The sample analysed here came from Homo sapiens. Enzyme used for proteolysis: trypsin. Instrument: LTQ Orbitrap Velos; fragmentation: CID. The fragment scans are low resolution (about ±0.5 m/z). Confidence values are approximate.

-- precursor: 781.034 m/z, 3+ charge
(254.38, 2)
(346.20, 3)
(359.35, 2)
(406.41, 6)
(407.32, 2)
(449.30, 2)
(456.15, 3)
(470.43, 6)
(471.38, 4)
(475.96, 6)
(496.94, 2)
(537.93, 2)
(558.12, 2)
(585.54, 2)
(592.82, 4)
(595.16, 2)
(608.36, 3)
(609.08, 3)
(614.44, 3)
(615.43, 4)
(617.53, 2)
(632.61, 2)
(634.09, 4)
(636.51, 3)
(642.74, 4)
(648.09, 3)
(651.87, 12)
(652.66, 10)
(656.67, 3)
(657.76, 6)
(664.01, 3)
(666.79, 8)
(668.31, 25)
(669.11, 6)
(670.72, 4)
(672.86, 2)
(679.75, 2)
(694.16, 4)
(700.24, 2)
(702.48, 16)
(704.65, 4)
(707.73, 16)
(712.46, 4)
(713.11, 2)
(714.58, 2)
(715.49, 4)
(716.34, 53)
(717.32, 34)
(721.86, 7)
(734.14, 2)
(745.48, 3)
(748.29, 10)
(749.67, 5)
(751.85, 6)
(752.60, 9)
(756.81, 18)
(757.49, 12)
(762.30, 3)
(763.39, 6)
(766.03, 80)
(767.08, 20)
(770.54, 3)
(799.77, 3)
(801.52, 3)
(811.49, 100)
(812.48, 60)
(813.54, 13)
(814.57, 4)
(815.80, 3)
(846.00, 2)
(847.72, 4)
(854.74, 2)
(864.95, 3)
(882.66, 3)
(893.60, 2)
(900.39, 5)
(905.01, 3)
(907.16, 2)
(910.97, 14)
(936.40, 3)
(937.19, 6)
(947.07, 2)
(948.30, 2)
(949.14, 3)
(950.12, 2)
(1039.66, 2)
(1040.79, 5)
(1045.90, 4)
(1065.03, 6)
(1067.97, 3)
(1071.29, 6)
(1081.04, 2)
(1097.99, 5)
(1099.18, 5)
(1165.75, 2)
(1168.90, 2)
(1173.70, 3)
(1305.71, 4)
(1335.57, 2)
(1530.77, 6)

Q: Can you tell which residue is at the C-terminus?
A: Lysine [K].

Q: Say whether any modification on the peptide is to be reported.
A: No modification to report.

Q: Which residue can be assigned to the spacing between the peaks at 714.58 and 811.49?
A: Between the peaks lies a gap of 96.91, matching proline (P), for which the residue mass is 97.05.

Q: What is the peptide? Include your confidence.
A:
- VSGDSSHTETTAEEVPEDPLLK	near certain

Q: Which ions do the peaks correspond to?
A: y4 at 470.43, y6 at 714.58, y7 at 811.49, y9 at 1039.66, y16^2+ at 905.01, y21^3+ at 748.29, b4 at 359.35, b9 at 900.39, b12 at 1173.70, b13^2+ at 651.87, b14^2+ at 716.34, b15 at 1530.77, b15^2+ at 766.03, b15-18^2+ at 756.81, y7 isotope at 812.48

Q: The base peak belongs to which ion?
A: Ion: y7. m/z: 811.49. Corresponds to the last 7 residues (PEDPLLK), charge 1+.